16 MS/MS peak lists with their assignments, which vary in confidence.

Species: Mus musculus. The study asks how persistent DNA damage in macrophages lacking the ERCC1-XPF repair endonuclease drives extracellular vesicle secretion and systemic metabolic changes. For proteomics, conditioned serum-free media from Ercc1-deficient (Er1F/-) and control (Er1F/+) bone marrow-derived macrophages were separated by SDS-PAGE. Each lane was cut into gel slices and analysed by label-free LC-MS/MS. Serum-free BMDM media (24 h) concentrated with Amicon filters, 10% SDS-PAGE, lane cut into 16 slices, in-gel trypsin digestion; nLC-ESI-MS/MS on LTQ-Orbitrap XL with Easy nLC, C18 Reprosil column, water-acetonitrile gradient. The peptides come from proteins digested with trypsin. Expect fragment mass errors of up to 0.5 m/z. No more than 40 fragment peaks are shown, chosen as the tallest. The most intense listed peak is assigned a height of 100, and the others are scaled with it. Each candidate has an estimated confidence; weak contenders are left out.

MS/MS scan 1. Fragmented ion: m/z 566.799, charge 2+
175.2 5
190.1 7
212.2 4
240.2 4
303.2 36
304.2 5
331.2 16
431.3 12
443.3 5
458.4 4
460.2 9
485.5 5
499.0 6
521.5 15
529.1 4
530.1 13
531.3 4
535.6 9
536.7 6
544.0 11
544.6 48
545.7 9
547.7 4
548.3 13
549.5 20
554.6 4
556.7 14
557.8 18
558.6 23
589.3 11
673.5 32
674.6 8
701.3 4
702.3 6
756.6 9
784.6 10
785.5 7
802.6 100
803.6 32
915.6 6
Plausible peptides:
1. [Carbamidomethyl]-C[Carbamidomethyl]LEELQKR (0.90)
PTMs: carbamidomethylation on the N-terminus and carbamidomethylation on C1 | Formula: C46H81N15O16S | Explained intensity: 71% | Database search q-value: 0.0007 | Protein's organism: Mus musculus
Assignments: 175.2 is y1; 190.1 is a1; 303.2 is a2 or y2; 331.2 is b2; 431.3 is y3; 443.3 is b3-17; 458.4 is y7(2+); 460.2 is b3; 544.6 is y4; 545.7 is y4 isotope; 557.8 is parent-18(2+); 558.6 is parent-17(2+); 589.3 is b4; 673.5 is y5; 674.6 is y5 isotope; 702.3 is b5; 784.6 is y6-18; 802.6 is y6; 803.6 is y6 isotope; 915.6 is y7

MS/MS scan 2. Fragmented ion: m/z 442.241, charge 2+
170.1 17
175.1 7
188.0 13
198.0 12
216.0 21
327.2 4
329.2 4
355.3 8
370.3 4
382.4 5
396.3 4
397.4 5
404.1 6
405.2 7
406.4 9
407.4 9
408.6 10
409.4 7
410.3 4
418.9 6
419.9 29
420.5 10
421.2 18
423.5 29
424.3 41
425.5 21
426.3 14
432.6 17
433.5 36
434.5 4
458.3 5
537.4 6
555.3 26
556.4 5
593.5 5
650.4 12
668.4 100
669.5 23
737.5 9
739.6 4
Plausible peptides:
1. [Carbamidomethyl]-SALEAAHK (0.75)
Assignments: 188.0 is a2; 329.2 is b3; 355.3 is y3; 370.3 is y7(2+); 426.3 is y4; 433.5 is parent-18(2+); 458.3 is b4; 537.4 is y5-18; 555.3 is y5; 556.4 is y5 isotope; 650.4 is y6-18; 668.4 is y6; 669.5 is y6 isotope; 737.5 is b7; 739.6 is y7

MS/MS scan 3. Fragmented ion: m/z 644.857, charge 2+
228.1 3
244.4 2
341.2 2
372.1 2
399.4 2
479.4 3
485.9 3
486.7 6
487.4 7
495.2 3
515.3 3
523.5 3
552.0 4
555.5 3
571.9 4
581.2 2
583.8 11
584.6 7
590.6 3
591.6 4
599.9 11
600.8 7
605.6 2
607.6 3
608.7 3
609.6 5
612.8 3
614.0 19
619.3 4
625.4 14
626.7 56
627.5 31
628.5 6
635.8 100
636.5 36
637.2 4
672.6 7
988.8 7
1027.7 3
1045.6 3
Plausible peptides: none found

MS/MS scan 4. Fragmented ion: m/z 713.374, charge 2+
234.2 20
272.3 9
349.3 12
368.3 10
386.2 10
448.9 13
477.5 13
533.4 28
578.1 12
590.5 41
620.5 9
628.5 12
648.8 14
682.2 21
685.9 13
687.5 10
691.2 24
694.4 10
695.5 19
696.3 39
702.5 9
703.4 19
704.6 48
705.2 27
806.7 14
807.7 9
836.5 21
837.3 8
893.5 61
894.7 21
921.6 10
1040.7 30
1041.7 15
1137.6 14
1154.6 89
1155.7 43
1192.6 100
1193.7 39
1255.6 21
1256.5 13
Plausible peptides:
1. [Carbamidomethyl]-ITNFSTDIKDSK (0.90)
PTMs: carbamidomethylation on the N-terminus | Formula: C61H100N16O23 | Explained intensity: 80% | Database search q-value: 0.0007 | Protein's organism: Mus musculus
Assignments: 234.2 is y2; 272.3 is b2; 349.3 is y3; 368.3 is b3-18; 386.2 is b3; 477.5 is y4; 533.4 is b4; 578.1 is y10(2+); 590.5 is y5; 620.5 is b5; 628.5 is y11(2+); 687.5 is y6-18; 703.4 is b6-18; 704.6 is parent-18(2+); 806.7 is y7; 807.7 is y7 isotope; 836.5 is b7; 837.3 is b7 isotope; 893.5 is y8; 894.7 is y8 isotope; 921.6 is a8; 1040.7 is y9; 1041.7 is y9 isotope; 1137.6 is y10-17; 1154.6 is y10; 1155.7 is y10 isotope; 1192.6 is b10; 1193.7 is b10 isotope; 1255.6 is y11; 1256.5 is y11 isotope

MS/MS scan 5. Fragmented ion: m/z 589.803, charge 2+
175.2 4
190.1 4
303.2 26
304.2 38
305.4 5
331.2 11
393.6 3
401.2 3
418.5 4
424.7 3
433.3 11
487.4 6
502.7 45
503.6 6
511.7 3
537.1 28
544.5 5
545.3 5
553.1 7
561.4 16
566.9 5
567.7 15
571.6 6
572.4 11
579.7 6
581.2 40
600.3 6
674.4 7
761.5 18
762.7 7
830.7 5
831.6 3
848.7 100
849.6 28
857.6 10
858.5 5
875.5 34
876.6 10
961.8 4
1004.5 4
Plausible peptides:
1. [Carbamidomethyl]-C[Carbamidomethyl]LSSLKEER (0.90)
PTMs: carbamidomethylation on the N-terminus and carbamidomethylation on C1 | Formula: C47H83N15O18S | Explained intensity: 77% | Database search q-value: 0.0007 | Protein's organism: Mus musculus
Assignments: 175.2 is y1; 190.1 is a1; 303.2 is a2; 304.2 is y2; 331.2 is b2; 401.2 is b3-17; 424.7 is y7(2+); 433.3 is y3; 487.4 is b4-18; 502.7 is b8(2+); 561.4 is y4; 581.2 is parent-18(2+); 600.3 is b5-18; 674.4 is y5; 761.5 is y6; 762.7 is y6 isotope; 848.7 is y7; 849.6 is y7 isotope; 857.6 is b7-18; 875.5 is b7; 876.6 is b7 isotope; 1004.5 is b8

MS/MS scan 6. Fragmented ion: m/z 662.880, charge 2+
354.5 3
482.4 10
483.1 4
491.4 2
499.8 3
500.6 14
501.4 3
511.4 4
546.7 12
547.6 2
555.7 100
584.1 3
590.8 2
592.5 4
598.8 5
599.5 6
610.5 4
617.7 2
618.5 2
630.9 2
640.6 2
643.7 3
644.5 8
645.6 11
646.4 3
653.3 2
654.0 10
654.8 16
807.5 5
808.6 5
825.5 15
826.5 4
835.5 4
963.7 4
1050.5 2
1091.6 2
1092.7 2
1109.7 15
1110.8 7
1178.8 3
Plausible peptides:
1. [Carbamidomethyl]-SAPGGGNKVPQKK (0.85)
PTMs: carbamidomethylation on the N-terminus | Formula: C56H97N19O18 | Explained intensity: 67% | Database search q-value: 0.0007 | Protein's organism: Mus musculus
Assignments: 482.4 is y4-18; 500.6 is y4; 501.4 is y4 isotope; 555.7 is y11(2+); 599.5 is y5; 654.0 is parent-18(2+); 654.8 is parent-17(2+); 807.5 is b9-18; 825.5 is b9; 826.5 is b9 isotope; 1109.7 is y11; 1110.8 is y11 isotope; 1178.8 is b12

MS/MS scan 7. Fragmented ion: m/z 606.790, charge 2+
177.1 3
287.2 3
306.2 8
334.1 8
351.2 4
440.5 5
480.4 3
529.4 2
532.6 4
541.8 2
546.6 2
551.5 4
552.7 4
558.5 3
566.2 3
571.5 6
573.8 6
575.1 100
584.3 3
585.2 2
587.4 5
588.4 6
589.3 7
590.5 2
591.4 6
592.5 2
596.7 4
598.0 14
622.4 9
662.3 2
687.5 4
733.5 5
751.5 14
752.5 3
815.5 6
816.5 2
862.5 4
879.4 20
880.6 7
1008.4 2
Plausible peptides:
1. [Carbamidomethyl]-FEKEAAEM[Oxidation]GK (0.85)
PTMs: carbamidomethylation on the N-terminus and oxidation on M8 | Formula: C51H81N13O19S | Explained intensity: 33% | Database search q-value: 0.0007
Assignments: 306.2 is a2; 351.2 is y3; 440.5 is y8(2+); 480.4 is y4; 551.5 is y5; 591.4 is b4; 592.5 is b4 isotope; 598.0 is parent-18(2+); 622.4 is y6; 662.3 is b5; 751.5 is y7; 752.5 is y7 isotope; 879.4 is y8; 880.6 is y8 isotope

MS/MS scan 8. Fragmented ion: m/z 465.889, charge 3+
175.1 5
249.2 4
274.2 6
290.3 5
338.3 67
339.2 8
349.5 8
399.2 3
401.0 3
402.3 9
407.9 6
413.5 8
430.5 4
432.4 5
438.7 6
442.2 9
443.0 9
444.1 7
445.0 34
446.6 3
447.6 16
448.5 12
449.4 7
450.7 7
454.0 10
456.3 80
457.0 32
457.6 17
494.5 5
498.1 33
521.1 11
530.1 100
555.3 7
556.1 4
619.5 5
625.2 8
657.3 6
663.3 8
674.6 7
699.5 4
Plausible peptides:
1. ASKDTH[Carbamidomethyl]VM[Oxidation]DYR (0.60)
2. ASKDTHVM[Oxidation]D[Carbamidomethyl]YR (0.10)
The fragments leave the site open.
Assignments for the leading candidate: 175.1 is y1; 338.3 is y2; 402.3 is b4; 442.2 is y10(3+); 447.6 is y6(2+); 498.1 is y7(2+); 521.1 is b9-18(2+) or b9-17(2+); 530.1 is b9(2+); 555.3 is y8(2+); 619.5 is y9(2+)

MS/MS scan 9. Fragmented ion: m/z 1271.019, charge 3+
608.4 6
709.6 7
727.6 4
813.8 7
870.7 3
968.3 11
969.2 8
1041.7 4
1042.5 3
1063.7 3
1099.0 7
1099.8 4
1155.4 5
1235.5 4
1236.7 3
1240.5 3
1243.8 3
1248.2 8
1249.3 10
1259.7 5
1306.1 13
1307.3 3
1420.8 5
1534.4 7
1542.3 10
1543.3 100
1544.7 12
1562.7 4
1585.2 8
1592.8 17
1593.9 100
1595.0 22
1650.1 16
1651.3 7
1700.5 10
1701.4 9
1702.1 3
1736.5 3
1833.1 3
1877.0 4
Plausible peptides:
1. GLVAATITPM[Oxidation]TEN[Deamidated]GEINFPVIGQYVDYLVKEQGVK (0.45)
2. GLVAATITPM[Oxidation]TENGEINFPVIGQYVDYLVKEQGVK at M+1 (0.35)
3. GLVAATITPM[Oxidation]TENGEIN[Deamidated]FPVIGQYVDYLVKEQGVK (0.10)
Either deamidation, or the instrument picked a heavier isotope.
Protein's organism: Mus musculus
Assignments for the leading candidate: 608.4 is b7-18; 727.6 is b8; 968.3 is y17(2+); 1041.7 is y18(2+); 1063.7 is y9; 1099.0 is y19(2+); 1155.4 is y20(2+); 1248.2 is y22(2+); 1259.7 is y11-18; 1306.1 is y23(2+); 1420.8 is y25(2+); 1650.1 is y29(2+); 1700.5 is y30(2+); 1833.1 is b34(2+); 1877.0 is b18

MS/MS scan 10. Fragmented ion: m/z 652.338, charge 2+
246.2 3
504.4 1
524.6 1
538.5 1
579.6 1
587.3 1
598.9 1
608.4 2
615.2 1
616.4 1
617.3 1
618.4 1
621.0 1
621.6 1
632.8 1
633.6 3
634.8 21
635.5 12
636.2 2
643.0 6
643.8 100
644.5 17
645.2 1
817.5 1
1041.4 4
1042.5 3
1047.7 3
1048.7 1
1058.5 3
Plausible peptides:
1. [Carbamidomethyl]-QATENAKEEVK (0.70)
Assignments: 246.2 is y2; 1041.4 is b9-17; 1042.5 is b9-17 isotope; 1047.7 is y9; 1048.7 is y9 isotope; 1058.5 is b9

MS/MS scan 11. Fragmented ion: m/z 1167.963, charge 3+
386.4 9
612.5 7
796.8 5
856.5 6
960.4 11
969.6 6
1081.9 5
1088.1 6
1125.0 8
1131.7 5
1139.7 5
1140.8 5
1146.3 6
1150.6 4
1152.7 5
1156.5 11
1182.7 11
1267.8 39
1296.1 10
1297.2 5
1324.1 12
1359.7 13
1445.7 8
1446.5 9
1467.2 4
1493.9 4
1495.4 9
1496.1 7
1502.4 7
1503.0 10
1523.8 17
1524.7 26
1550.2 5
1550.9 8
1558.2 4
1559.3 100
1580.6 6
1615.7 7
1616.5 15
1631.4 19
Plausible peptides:
1. [Carbamidomethyl]-LATLGGSQALGLDSEIGNFEVGKEFDALLINPR (0.65)
Assignments: 386.4 is y3; 612.5 is y5; 856.5 is b9; 960.4 is y17(2+); 969.6 is b10; 1125.0 is y20(2+); 1139.7 is b12; 1296.1 is b25(2+); 1324.1 is y24(2+); 1359.7 is y25(2+); 1445.7 is b28(2+); 1467.2 is y27(2+); 1495.4 is y28(2+); 1502.4 is b29(2+); 1523.8 is y29(2+); 1580.6 is y30(2+); 1615.7 is b31(2+)

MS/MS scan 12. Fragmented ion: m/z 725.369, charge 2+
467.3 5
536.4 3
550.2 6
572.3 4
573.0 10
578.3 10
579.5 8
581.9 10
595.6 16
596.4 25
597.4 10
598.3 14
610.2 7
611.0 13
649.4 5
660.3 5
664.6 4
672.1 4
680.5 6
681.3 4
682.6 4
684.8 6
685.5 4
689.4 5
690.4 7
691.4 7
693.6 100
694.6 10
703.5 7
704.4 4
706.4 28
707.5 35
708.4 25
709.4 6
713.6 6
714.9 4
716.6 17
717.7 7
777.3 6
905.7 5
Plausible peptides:
1. [Carbamidomethyl]-TEGAEKKQQM[Oxidation]AR (0.15)
2. TEGAE[Carbamidomethyl]KKQQM[Oxidation]AR (0.10)
The fragments leave the site open.
Assignments for the leading candidate: 573.0 is y10-18(2+); 581.9 is y10(2+); 649.4 is y5; 716.6 is parent-18(2+); 777.3 is y6

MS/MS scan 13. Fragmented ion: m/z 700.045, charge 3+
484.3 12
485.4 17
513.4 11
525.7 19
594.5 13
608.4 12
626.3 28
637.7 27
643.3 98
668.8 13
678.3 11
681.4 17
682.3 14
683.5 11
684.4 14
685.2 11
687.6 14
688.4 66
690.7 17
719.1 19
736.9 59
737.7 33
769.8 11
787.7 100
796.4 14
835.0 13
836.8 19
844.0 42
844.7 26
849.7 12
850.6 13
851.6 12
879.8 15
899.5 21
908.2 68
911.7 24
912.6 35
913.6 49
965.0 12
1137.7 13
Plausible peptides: unassigned

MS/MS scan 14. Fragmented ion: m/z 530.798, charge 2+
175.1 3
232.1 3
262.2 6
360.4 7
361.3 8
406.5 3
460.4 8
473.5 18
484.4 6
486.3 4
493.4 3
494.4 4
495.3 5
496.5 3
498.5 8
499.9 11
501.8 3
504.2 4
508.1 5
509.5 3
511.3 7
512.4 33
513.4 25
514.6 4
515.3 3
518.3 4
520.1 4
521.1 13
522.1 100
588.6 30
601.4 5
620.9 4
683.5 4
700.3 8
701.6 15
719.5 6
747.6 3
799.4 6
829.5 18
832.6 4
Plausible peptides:
1. [Carbamidomethyl]-SSQIGAVVSR (0.75)
Assignments: 175.1 is y1; 232.1 is b2; 262.2 is y2; 360.4 is b3; 361.3 is y3; 460.4 is y4; 473.5 is b4; 512.4 is b5-18; 522.1 is parent-18(2+); 588.6 is y6; 601.4 is b6; 700.3 is b7; 701.6 is y7; 799.4 is b8; 829.5 is y8

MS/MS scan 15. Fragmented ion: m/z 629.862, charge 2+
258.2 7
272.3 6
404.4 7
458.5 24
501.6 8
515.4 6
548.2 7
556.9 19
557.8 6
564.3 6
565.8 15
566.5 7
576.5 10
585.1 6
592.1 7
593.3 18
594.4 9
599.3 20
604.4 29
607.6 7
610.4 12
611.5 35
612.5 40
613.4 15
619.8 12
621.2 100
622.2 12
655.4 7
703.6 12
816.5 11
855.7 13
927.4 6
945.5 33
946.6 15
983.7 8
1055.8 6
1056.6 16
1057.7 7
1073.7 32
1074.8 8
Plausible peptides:
1. [Carbamidomethyl]-KQEIVAEKEK (0.70)
Assignments: 258.2 is y2-18; 404.4 is y3; 515.4 is y4-18; 556.9 is b9(2+); 604.4 is y5; 621.2 is parent-18(2+); 655.4 is b5; 703.6 is y6; 816.5 is y7; 855.7 is b7; 927.4 is y8-18; 945.5 is y8; 946.6 is y8 isotope; 983.7 is b8; 1055.8 is y9-18; 1056.6 is y9-17; 1057.7 is y9-17 isotope; 1073.7 is y9; 1074.8 is y9 isotope

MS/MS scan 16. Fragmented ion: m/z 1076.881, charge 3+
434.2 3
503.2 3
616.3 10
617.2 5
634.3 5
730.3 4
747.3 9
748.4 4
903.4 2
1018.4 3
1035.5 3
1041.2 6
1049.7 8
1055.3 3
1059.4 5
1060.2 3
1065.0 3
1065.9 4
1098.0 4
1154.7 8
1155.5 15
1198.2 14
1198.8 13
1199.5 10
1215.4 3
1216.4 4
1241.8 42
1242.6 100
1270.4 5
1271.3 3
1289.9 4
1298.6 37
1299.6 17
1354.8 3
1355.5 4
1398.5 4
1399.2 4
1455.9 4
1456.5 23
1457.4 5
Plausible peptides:
1. [Carbamidomethyl]-NFDSLISSNC[Carbamidomethyl]TEELENAGVEVLKFTQVK (0.40)
Assignments: 434.2 is b3; 503.2 is b4-18; 616.3 is b5-18; 634.3 is b5; 730.3 is b6-17; 747.3 is b6; 748.4 is b6 isotope; 1018.4 is b9-17; 1035.5 is b9; 1154.7 is y20(2+); 1198.2 is y21(2+); 1241.8 is y22(2+); 1298.6 is y23(2+); 1354.8 is y24(2+); 1398.5 is y25(2+); 1455.9 is y26(2+)